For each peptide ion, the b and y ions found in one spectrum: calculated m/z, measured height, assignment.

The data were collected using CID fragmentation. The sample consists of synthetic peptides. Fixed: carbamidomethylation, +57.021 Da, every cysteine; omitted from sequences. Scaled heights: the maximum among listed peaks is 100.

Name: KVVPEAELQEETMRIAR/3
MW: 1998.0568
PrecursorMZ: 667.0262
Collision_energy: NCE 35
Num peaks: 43
228.171 1 b2
246.156 1 y2
258.174 1 y4^2
277.171 1 b5^2
327.239 3 b3
359.240 1 y3
374.218 1 y6^2
377.211 1 b7^2
424.292 1 b4
433.753 1 b8^2
438.740 1 y7^2
497.782 1 b9^2
503.261 1 y8^2
515.341 1 y4
553.334 1 b5
562.303 1 b10^2
567.290 1 y9^2
623.832 2 y10^2
624.372 2 b6
626.825 1 b11^2
677.348 1 b12^2
688.354 1 y11^2
723.872 4 y12^2
747.429 1 y6
753.414 1 b7
788.393 3 y13^2
820.919 1 b14^2
836.920 100 y14^2
866.498 1 b8
876.472 1 y7
877.461 2 b15^2
886.454 39 y15^2
912.980 2 b16^2
935.988 34 y16^2
994.557 1 b9
1005.515 1 y8
1123.599 1 b10
1133.573 1 y9
1246.657 1 y10
1252.642 1 b11
1353.690 1 b12
1375.700 1 y11
1446.737 1 y12

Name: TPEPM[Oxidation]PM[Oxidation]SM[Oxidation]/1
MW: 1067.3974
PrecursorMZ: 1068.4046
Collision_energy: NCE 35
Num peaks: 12
328.150 1 b3
400.121 1 y3
425.203 1 b4
497.173 64 y4
572.238 27 b5
644.209 3 y5
669.291 3 b6
741.262 100 y6
816.327 7 b7
870.304 7 y7
903.359 17 b8
967.357 6 y8

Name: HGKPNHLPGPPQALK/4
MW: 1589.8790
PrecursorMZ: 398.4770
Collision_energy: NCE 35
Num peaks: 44
147.113 2 y1
162.095 1 b3^2
166.121 1 y3^2
195.088 1 b2
224.451 1 b6^3
230.150 1 y4^2
260.197 2 y2
262.145 1 b7^3
267.643 1 b5^2
278.676 2 y5^2
294.496 1 b8^3
313.503 10 b9^3
323.183 1 b3
327.203 21 y6^2
331.234 4 y3
345.854 25 b10^3
353.210 2 y10^3
355.713 7 y7^2
391.224 2 y11^3
392.714 16 b7^2
420.235 1 b4
420.891 5 b12^3
423.575 1 y12^3
441.241 1 b8^2
444.570 5 b13^3
459.293 4 y4
460.782 21 y9^2
466.273 1 y13^3
469.751 100 b9^2
482.265 3 b14^3
485.281 1 y14^3
518.278 3 b10^2
529.311 6 y10^2
534.278 1 b5
556.345 59 y5
566.804 1 b11^2
586.333 1 y11^2
653.398 3 y6
666.352 2 b13^2
671.337 1 b6
710.420 2 y7
722.894 1 b14^2
807.472 1 y8
881.474 1 b8

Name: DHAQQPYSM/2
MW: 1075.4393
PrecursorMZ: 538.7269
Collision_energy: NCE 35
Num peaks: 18
237.090 28 y2
253.093 10 b2
324.130 2 b3
339.154 2 b6^2
400.154 8 y3
420.685 3 b7^2
452.189 13 b4
464.201 54 b8^2
481.213 3 y8^2
497.206 100 y4
580.247 82 b5
625.265 10 y5
677.300 2 b6
753.324 1 y6
824.361 4 y7
840.363 59 b7
927.396 25 b8
961.420 1 y8

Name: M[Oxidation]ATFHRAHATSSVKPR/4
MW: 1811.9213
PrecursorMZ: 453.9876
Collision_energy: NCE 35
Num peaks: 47
167.117 1 y4^3
175.119 1 y1
219.080 8 b2
225.138 1 y6^3
250.171 1 y4^2
254.123 1 b6^3
258.820 1 y7^3
272.172 10 y2
277.803 5 b7^3
293.687 1 y5^2
320.127 1 b3
323.489 1 b8^3
328.186 2 y9^3
337.203 2 y6^2
351.865 2 y10^3
380.682 5 b6^2
380.850 5 b10^3
387.727 3 y7^2
400.267 10 y3
403.899 9 y11^3
409.861 1 b11^3
416.200 7 b7^2
423.246 5 y8^2
449.585 1 y12^3
471.895 1 b13^3
484.730 3 b8^2
491.775 4 y9^2
498.608 29 y13^3
499.335 10 y4
514.593 2 b14^3
520.248 2 b9^2
527.294 8 y10^2
532.290 100 y14^3
555.969 26 y15^3
570.772 3 b10^2
586.367 3 y5
604.255 1 b5
605.344 3 y11^2
614.288 1 b11^2
657.804 9 b12^2
673.399 5 y6
673.874 5 y12^2
760.356 1 b6
774.447 2 y7
831.393 1 b7
833.450 1 y15^2
845.484 1 y8

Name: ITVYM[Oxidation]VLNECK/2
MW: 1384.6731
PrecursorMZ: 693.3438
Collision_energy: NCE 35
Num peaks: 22
215.139 4 b2
307.143 24 y2
314.207 2 b3
332.160 1 y5^2
436.186 20 y3
477.271 6 b4
536.744 8 y8^2
550.229 100 y4
586.278 44 y9^2
624.306 13 b5
636.802 11 y10^2
663.313 37 y5
723.375 24 b6
762.381 38 y6
836.459 42 b7
909.417 42 y7
950.502 21 b8
1072.480 74 y8
1079.544 21 b9
1171.549 41 y9
1239.575 18 b10
1272.596 4 y10